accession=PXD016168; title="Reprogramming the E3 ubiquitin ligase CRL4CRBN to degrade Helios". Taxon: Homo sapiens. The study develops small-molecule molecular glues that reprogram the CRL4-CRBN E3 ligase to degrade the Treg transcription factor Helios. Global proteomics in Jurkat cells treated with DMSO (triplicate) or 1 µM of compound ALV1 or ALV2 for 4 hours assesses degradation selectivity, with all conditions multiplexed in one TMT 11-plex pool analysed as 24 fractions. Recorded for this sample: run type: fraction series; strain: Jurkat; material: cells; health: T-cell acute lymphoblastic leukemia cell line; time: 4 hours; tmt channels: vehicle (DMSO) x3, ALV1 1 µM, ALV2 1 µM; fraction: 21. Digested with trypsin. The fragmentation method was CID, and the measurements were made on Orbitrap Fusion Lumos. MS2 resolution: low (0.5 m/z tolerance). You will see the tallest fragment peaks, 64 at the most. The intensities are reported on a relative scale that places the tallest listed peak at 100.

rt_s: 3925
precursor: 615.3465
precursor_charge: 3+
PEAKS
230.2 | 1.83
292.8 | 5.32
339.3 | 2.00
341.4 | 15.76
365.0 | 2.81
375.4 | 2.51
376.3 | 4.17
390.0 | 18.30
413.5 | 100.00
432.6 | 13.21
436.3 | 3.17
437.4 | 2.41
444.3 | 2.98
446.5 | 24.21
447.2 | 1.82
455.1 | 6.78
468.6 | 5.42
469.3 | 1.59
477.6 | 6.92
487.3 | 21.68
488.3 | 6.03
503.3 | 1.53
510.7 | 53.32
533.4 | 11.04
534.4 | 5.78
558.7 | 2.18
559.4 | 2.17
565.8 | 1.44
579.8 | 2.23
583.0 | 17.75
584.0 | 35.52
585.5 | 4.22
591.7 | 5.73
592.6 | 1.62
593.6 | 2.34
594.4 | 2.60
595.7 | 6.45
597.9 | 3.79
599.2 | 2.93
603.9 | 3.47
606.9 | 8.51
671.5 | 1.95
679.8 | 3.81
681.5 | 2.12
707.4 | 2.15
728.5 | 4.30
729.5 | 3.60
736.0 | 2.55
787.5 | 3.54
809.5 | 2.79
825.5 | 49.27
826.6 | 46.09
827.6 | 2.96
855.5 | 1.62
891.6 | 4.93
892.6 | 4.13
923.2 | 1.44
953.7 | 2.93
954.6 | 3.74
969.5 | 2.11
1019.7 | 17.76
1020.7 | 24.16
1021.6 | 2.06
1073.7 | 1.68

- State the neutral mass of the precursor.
  Computed: 1843.018 Da. Method: (m/z − 1.00728) × 3.

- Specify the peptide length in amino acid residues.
  Length: 14 residues.

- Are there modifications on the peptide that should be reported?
  Yes, namely a TMT 6/10/11-plex tag on the N-terminus.

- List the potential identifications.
  [+229.1629]-EQPPPLQPPQQSIR
How sure: secure

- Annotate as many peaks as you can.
  375.4 -> y3, 503.3 -> y4, 728.5 -> y6, 825.5 -> y7, 413.5 -> y7++, 953.7 -> y8, 487.3 -> b2, 681.5 -> b4, 341.4 -> b4++, 390.0 -> b5++, 891.6 -> b6, 446.5 -> b6++, 1019.7 -> b7, 510.7 -> b7++, 488.3 -> b2 iso1

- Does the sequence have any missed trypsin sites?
  Zero.

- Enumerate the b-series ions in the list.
  b2, b4, b5, b6 and b7.

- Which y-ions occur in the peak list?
  y3, y4, y6, y7 and y8.